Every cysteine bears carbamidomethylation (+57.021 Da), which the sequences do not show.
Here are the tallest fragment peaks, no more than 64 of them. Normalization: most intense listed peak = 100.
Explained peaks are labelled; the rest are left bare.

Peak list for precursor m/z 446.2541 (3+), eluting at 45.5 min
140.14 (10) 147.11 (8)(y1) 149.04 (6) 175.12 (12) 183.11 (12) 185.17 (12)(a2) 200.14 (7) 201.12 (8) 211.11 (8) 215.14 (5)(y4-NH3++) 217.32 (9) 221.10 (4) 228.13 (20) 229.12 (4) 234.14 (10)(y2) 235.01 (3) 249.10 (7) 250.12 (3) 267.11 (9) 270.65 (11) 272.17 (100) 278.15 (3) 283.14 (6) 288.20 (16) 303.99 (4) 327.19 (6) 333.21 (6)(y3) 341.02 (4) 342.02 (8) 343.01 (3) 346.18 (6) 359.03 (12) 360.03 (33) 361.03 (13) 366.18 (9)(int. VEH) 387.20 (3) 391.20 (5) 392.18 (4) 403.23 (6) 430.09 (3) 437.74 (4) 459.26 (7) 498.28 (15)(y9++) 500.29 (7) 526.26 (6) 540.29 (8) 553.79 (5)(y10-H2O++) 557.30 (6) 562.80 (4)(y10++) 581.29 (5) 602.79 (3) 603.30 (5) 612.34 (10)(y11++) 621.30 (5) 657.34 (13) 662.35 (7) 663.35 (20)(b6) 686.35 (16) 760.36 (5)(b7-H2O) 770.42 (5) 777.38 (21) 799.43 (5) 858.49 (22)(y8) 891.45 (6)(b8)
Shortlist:
1) IVEHPSDLIVSK, probability 99%
PTMs: none
Molecular formula: C60H101N15O19
Calculated monoisotopic mass: 1335.7398 Da
Precursor mass error: +0.5 ppm
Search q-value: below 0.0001
Species: Bos taurus
Precursor neutral mass: 1335.740 Da
Order not shown by the fragments: P5-S6, D7-L8
Likely interfering peptide: RTLEGELHDLR/3 at m/z 446.91, with y1 175.12, y2 288.20, y3 403.23, y4 540.29, b5 557.30, b6 686.35, b7 799.43

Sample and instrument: The sample derives from Bos taurus. Sample conditions: material: testes parenchyma. The protease here was trypsin. Setup: Q Exactive, HCD.